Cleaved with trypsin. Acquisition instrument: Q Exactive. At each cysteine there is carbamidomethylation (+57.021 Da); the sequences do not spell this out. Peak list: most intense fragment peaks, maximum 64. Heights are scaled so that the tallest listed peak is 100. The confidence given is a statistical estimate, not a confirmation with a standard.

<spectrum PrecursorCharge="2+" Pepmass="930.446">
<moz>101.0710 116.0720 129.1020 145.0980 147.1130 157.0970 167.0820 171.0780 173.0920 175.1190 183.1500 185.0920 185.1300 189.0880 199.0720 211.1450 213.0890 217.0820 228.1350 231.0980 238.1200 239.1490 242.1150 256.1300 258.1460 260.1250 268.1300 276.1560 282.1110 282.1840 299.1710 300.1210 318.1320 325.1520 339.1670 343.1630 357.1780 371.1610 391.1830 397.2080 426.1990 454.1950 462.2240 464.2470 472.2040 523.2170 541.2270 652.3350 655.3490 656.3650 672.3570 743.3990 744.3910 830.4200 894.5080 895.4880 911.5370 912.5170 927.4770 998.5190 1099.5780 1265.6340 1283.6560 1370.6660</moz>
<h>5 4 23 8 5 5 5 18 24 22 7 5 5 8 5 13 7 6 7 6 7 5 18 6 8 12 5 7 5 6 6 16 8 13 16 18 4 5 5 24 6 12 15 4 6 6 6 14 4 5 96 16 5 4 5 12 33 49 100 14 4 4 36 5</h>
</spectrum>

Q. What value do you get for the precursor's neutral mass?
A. 1858.877 Da, i.e. (m/z − 1.00728) × 2.

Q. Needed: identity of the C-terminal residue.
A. Lysine, K.

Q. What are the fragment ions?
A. 147.1130 (y1 +K), 276.1560 (y2 +E), 391.1830 (y3 +D), 462.2240 (y4 +A), 672.3570 (y6 +PL), 743.3990 (y7 +A), 830.4200 (y8 +S), 927.4770 (y9 +P), 464.2470 (y9++), 998.5190 (y10 +A), 1099.5780 (y11 +T), 1283.6560 (y13 +PS), 1370.6660 (y14 +S), 173.0920 (b2 +TA), 260.1250 (b3 +S), 129.1020 (y1-H2O), 258.1460 (y2-H2O), 1265.6340 (y13-H2O), 242.1150 (b3-H2O), 343.1630 (b4-H2O), 472.2040 (b5-H2O), 145.0980 (a2), 157.0970 (int SP-CO), 167.0820 (int SP-H2O), 171.0780 (int ST-H2O), 183.1500 (int PL-CO), 185.0920 (int SP), 185.1300 (int LA), 189.0880 (int ST), 199.0720 (int ES-H2O), 211.1450 (int PL), 213.0890 (int TE-H2O), 217.0820 (int ES), 231.0980 (int TE), 238.1200 (int APS-H2O), 256.1300 (int APS), 282.1840 (int APL), 300.1210 (int STE-H2O), 318.1320 (int STE), 357.1780 (int PSTA), 397.2080 (int PLAD)

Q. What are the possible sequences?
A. TASTESPSTAPSAPLADEK (99%)

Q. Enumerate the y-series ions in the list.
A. y1, y2, y3, y4, y6, y7, y8, y9, y10, y11, y13 and y14.

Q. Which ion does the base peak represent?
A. m/z 927.4770 corresponds to y9, i.e. the last 9 residues (PSAPLADEK), charge 1+.

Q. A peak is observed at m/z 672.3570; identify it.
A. Assignment for m/z 672.3570: y6, i.e. the last 6 residues (PLADEK), charge 1+.